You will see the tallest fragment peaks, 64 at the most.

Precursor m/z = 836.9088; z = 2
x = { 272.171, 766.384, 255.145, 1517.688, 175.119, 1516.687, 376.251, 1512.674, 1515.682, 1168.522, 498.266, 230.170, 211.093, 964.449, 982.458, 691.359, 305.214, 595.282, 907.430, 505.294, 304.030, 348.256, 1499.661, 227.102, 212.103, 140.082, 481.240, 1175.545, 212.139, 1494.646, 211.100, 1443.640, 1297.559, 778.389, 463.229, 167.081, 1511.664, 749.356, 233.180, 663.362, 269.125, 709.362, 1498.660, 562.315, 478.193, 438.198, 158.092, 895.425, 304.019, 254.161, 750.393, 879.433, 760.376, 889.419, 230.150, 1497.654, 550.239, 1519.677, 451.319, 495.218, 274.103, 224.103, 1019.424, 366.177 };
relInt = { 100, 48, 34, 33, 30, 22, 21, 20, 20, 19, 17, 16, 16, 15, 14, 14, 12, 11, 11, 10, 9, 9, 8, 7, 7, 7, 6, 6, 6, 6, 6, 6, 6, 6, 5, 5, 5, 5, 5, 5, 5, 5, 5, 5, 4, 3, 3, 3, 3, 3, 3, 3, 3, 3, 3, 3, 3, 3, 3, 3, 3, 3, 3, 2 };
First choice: (+304.21)-AEGESEGPNPEPR, very strong
Mods: a TMTpro tag on the N-terminus; Matched intensity: 67%; Residues the ladder does not order: P8-N9, P10-E11
Annotated peaks: {"y1-17": 158.09, "y1": 175.12, "int(PN)": 212.10, "int(PE)": 227.10, "y2-18": 254.16, "y2-17": 255.15, "int(GPN)": 269.13, "y2": 272.17, "int(GES)": 274.10, "whole tag": 305.21, "a1": 348.26, "int(GPNP)": 366.18, "b1": 376.25, "int(PNPE)": 438.20, "y4-17": 481.24, "y4": 498.27, "b2": 505.29, "b3": 562.32, "y5-17": 595.28, "a4": 663.36, "b4": 691.36, "y6": 709.36, "y7-17": 749.36, "a5": 750.39, "b5-18": 760.38, "y7": 766.38, "b5": 778.39, "a6": 879.43, "b6-18": 889.42, "y8": 895.43, "b6": 907.43, "b7": 964.45, "y9": 982.46, "y11": 1168.52, "b9": 1175.55, "y12": 1297.56}

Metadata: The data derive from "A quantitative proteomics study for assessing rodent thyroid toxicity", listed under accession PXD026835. Organism of origin: Rattus norvegicus. Proteolysis: trypsin. Acquisition: HCD on Q Exactive HF.